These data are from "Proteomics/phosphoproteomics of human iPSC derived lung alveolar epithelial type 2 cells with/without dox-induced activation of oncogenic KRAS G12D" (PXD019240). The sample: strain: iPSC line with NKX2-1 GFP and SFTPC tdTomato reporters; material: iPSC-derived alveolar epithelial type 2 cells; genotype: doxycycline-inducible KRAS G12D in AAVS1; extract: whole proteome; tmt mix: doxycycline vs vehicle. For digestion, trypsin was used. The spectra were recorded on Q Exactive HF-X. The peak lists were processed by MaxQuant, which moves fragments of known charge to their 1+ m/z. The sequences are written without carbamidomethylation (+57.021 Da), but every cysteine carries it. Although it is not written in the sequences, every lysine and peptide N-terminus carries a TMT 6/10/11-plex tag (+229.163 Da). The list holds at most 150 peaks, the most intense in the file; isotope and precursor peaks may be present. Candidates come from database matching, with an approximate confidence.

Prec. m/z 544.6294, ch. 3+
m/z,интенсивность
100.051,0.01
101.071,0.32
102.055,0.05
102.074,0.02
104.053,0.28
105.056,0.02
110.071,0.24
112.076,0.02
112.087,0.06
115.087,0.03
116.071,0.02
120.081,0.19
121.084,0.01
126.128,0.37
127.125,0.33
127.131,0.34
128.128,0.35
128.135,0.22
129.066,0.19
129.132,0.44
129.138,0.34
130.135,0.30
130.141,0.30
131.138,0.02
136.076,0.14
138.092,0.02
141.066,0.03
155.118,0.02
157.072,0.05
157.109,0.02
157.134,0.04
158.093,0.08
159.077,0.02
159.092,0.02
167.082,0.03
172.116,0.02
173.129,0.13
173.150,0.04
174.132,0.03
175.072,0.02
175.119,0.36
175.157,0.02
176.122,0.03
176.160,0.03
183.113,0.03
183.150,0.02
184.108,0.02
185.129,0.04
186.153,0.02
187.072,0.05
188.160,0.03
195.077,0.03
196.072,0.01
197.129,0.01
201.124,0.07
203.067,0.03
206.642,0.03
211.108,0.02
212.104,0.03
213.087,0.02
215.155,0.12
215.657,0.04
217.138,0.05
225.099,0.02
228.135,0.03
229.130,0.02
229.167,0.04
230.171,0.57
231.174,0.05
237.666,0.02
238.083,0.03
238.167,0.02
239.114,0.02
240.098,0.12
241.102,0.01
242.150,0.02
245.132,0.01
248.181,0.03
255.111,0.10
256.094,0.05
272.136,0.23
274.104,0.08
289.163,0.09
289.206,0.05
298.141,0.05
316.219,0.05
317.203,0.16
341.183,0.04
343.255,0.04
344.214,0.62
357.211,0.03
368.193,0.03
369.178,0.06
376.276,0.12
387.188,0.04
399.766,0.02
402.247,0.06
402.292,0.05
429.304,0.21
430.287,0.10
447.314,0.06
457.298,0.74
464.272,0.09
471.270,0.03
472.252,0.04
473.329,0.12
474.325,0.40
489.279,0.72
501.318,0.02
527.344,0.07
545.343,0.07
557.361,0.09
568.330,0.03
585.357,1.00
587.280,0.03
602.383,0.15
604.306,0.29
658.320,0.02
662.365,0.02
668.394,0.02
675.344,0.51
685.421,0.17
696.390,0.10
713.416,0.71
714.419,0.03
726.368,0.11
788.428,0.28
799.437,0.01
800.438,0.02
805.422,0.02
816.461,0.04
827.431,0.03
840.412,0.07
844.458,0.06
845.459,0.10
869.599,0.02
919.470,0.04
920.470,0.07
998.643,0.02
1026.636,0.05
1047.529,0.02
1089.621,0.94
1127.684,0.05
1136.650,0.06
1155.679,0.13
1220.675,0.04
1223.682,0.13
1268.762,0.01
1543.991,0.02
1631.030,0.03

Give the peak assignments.
175.119 = y1, 289.163 = y2, 402.247 = y3, 489.279 = y4, 604.306 = y5, 675.344 = y6, 788.428 = y7, 919.470 = y8, 1047.529 = y9, 344.214 = b1, 457.298 = b2, 585.357 = b3, 713.416 = b4, 844.458 = b5, 157.109 = y1-H2O, 158.093 = y1-NH3, 272.136 = y2-NH3, 471.270 = y4-H2O, 472.252 = y4-NH3, 587.280 = y5-NH3, 658.320 = y6-NH3, 568.330 = b3-NH3, 696.390 = b4-NH3, 827.431 = b5-NH3, 316.219 = a1, 429.304 = a2, 557.361 = a3, 685.421 = a4, 816.461 = a5, 157.134 = internal LA-CO, 159.077 = internal AD-CO, 173.129 = internal SI-CO, 175.072 = internal DS-CO, 183.113 = internal SI-H2O, 185.129 = internal LA, 187.072 = internal AD, 201.124 = internal SI, 203.067 = internal DS, 217.138 = internal ML-CO, 228.135 = internal IN, 242.150 = internal IQ, 245.132 = internal ML, 256.094 = internal ADS-H2O, 274.104 = internal ADS, 387.188 = internal LADS, 101.071 = immonium Q, 104.053 = immonium M, 112.087 = immonium R-NH3, 230.171 = cleaved tag, 126.128 = tag reporter, 127.125 = tag reporter, 127.131 = tag reporter, 128.128 = tag reporter, 128.135 = tag reporter, 129.132 = tag reporter, 129.138 = tag reporter, 130.135 = tag reporter, 130.141 = tag reporter, 131.138 = tag reporter, 102.074 = immonium Q M+1, 105.056 = immonium M M+1, 174.132 = internal SI-CO M+1, 176.122 = y1 M+1, 231.174 = cleaved tag M+1, 714.419 = b4 M+1

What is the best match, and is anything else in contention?
NIQQMLADSINR (99%)

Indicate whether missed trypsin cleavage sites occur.
The peptide contains none.

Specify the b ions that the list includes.
b1, b2, b3, b4 and b5.